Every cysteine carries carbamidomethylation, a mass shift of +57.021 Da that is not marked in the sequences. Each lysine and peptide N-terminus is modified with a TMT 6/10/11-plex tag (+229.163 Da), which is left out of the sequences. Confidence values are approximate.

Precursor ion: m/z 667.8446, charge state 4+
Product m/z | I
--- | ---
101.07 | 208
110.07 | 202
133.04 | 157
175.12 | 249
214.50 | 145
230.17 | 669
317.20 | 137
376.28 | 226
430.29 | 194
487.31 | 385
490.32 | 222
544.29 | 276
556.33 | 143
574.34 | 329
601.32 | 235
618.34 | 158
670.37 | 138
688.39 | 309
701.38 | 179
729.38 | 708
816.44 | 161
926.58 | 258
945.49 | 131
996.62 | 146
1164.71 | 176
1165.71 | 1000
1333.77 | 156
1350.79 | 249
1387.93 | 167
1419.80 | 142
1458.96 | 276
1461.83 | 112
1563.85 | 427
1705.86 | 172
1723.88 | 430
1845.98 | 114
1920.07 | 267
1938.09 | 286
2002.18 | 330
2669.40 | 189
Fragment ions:
| m/z | ion |
|---|---|
| 376.28 | y1 |
| 490.32 | y2 |
| 1419.80 | y9 |
| 1563.85 | y11 |
| 1723.88 | y12 |
| 317.20 | b1 |
| 430.29 | b2 |
| 487.31 | b3 |
| 574.34 | b4 |
| 688.39 | b5 |
| 816.44 | b6 |
| 945.49 | b7 |
| 1705.86 | y12-H2O |
| 556.33 | b4-H2O |
| 670.37 | b5-H2O |
| 101.07 | imm. Q |
| 133.04 | imm. C(cam) |
| 230.17 | whole tag |
ID: SLGSNQECGSSKEGGNQNK
Estimated confidence: 0.99
Not ruled out: none
Mods: only the fixed ones
Error: +0.1 ppm
Explained intensity: 44%
Bond coverage: 11 of 18
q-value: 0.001
Protein match: [F-actin]-monooxygenase MICAL2 (MICAL2, O94851)
Protein positions: 696-714
Taxon: Homo sapiens
Neutral mass: 2667.349 Da

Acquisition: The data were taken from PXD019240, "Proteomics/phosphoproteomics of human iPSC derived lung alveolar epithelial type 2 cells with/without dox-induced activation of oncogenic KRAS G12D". The sample was obtained from Homo sapiens. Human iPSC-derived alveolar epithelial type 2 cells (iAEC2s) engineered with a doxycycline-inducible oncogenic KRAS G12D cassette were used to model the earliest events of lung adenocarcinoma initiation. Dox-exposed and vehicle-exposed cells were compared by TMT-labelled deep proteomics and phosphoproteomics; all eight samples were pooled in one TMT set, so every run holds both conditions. Recorded for this sample: strain: iPSC line with NKX2-1 GFP and SFTPC tdTomato reporters; material: iPSC-derived alveolar epithelial type 2 cells; genotype: doxycycline-inducible KRAS G12D in AAVS1; extract: whole proteome; tmt mix: doxycycline vs vehicle. Protein digestion was performed with trypsin. The spectra were recorded on Q Exactive HF-X. Processing: isotope clusters collapsed and converted to charge 1; other peaks left as measured.